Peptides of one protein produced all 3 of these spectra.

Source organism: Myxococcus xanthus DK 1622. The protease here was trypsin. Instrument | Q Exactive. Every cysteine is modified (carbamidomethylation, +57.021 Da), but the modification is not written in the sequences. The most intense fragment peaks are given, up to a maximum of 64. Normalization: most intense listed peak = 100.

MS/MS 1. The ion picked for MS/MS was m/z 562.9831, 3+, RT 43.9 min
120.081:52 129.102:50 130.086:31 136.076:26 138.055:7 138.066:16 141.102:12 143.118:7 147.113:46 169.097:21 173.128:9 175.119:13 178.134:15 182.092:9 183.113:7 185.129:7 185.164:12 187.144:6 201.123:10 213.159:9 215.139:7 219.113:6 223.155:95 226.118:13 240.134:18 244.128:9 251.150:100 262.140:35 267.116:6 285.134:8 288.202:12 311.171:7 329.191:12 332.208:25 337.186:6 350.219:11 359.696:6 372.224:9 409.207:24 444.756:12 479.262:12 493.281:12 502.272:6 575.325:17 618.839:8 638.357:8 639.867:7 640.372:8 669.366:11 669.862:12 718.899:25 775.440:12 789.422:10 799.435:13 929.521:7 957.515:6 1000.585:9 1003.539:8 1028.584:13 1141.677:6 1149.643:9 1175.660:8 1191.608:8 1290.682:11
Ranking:
  HLVTSPPRPPPVFDK	0.99
Peaks accounted for: 120.081 -> Imm-F; 129.102 -> y1-H2O; 130.086 -> y1-NH3; 147.113 -> y1; 173.128 -> VT-CO internal; 183.113 -> VT-H2O internal; 185.164 -> LV-CO internal; 201.123 -> VT internal; 213.159 -> LV internal; 223.155 -> a2; 244.128 -> y2-H2O; 251.150 -> b2; 262.140 -> y2; 332.208 -> b3-H2O; 350.219 -> b3; 409.207 -> y3; 444.756 -> b8(2+); 493.281 -> b9(2+); 575.325 -> y10(2+); 618.839 -> y11(2+); 639.867 -> b12(2+); 640.372 -> b12(2+) 13C; 669.366 -> y12(2+); 669.862 -> y12(2+) 13C; 718.899 -> y13(2+); 775.440 -> y14(2+); 799.435 -> y7; 1149.643 -> y10

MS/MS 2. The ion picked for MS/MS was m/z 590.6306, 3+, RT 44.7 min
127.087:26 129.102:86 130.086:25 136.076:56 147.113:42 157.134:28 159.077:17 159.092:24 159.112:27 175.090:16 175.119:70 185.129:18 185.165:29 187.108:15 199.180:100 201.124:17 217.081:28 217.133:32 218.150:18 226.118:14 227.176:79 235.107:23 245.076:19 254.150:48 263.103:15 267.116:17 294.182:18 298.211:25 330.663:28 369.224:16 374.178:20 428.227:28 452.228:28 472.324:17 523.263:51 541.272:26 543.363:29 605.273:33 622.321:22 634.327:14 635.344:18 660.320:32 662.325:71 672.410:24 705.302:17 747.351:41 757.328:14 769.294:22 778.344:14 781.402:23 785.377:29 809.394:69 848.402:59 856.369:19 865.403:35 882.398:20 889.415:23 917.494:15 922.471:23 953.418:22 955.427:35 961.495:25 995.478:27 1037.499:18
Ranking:
  RVGDYAFLTSHAYNR	0.99
Peaks accounted for: 136.076 -> Imm-Y; 175.119 -> y1; 330.663 -> y5(2+); 374.178 -> y6(2+); 428.227 -> b4; 452.228 -> y3; 523.263 -> y4; 634.327 -> a6; 660.320 -> y5; 662.325 -> b6; 747.351 -> y6; 781.402 -> a7; 809.394 -> b7; 848.402 -> y7; 922.471 -> b8; 961.495 -> y8

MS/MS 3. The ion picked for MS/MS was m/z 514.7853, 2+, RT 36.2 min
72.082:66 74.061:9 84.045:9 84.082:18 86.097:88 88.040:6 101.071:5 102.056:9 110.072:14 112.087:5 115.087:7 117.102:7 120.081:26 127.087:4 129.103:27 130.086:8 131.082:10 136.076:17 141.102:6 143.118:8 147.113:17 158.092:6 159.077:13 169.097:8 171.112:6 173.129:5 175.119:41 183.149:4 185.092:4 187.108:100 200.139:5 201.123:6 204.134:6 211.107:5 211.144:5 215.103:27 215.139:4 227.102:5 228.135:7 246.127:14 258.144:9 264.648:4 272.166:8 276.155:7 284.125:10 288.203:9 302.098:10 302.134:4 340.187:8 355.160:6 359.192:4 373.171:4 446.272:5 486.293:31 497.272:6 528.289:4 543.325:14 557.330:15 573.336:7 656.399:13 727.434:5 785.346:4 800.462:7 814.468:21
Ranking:
  DVSAVAPLEK	0.99
Peaks accounted for: 72.082 -> Imm-V; 84.045 -> Imm-E-H2O; 84.082 -> Imm-K-NH3; 86.097 -> Imm-L/I; 88.040 -> a1; 102.056 -> Imm-E; 129.103 -> y1-H2O; 130.086 -> y1-NH3; 131.082 -> SA-CO internal; 141.102 -> AP-CO internal; 143.118 -> AV-CO internal; 147.113 -> y1; 159.077 -> SA internal; 169.097 -> AP internal; 171.112 -> AV internal; 183.149 -> PL-CO internal; 187.108 -> a2; 211.144 -> PL internal; 215.103 -> b2; 258.144 -> y2-H2O; 276.155 -> y2; 284.125 -> b3-H2O; 302.134 -> b3; 340.187 -> PLE internal; 355.160 -> b4-H2O; 373.171 -> b4; 486.293 -> y4; 557.330 -> y5; 656.399 -> y6; 727.434 -> y7; 814.468 -> y8

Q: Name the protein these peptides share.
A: Uncharacterized protein (MXAN_2087, Q1DAK7).

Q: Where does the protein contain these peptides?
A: DVSAVAPLEK (81-90), HLVTSPPRPPPVFDK (132-146), RVGDYAFLTSHAYNR (174-188).

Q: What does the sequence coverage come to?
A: Out of 358 residues, 40; that is 11%.